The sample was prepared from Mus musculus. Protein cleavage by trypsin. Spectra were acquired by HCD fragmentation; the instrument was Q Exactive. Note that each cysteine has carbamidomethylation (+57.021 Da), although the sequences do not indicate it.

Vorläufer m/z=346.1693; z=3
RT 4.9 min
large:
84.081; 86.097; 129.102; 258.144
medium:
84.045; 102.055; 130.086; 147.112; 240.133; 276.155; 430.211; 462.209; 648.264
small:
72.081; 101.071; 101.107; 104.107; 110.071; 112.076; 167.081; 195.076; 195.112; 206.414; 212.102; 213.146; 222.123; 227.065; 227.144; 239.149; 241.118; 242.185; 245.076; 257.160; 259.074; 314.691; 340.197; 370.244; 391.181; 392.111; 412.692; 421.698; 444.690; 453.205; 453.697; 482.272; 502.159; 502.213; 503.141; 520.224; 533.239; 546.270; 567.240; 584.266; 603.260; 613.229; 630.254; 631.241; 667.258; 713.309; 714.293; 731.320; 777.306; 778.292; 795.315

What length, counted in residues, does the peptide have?
A total of 8 residues.

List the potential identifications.
* LKQM[Oxidation]EDEK: 0.99

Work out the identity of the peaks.
84.045: immonium E-H2O
84.081: immonium K-NH3
86.097: immonium L/I
101.071: immonium Q
101.107: immonium K
102.055: immonium E
129.102: y1-H2O
130.086: y1-NH3
147.112: y1
227.065: internal ED-H2O
242.185: b2
245.076: internal ED
257.160: internal KQ
258.144: y2-H2O
276.155: y2
370.244: b3
391.181: y3
392.111: internal M[Oxidation]ED
430.211: y7-CH4SO²⁺
453.205: y7-H2O²⁺
453.697: y7-NH3²⁺
462.209: y7²⁺
502.213: y4-H2O
520.224: y4
533.239: internal KQM[Oxidation]E
603.260: y5-CH4SO
667.258: y5
731.320: y6-CH4SO
777.306: y6-H2O
778.292: y6-NH3
795.315: y6

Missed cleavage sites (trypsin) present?
1 altogether: after K2.

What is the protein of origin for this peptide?
Myosin-9 (Myh9, Q8VDD5), residues 1331 to 1338.

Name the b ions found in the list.
b2 and b3.